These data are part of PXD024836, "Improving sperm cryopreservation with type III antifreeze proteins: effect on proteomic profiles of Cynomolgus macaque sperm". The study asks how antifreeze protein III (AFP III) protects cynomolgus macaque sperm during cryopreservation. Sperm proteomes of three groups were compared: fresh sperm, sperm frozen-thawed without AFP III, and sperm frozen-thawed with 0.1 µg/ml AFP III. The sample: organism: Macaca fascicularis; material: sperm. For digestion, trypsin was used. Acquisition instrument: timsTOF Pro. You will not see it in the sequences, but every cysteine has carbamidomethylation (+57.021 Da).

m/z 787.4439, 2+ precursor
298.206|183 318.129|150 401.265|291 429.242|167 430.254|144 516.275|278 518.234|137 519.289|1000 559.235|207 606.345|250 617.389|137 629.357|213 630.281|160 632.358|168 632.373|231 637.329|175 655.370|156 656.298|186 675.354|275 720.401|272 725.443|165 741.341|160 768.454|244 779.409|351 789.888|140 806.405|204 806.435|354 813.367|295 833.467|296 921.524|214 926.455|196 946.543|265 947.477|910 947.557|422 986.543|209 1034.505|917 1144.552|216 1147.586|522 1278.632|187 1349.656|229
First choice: AAIVEK(carb)LSSLPFQK (0.40)
Explained peaks:
519.289 y4
632.373 y5
806.435 y7
655.370 b6
768.454 b7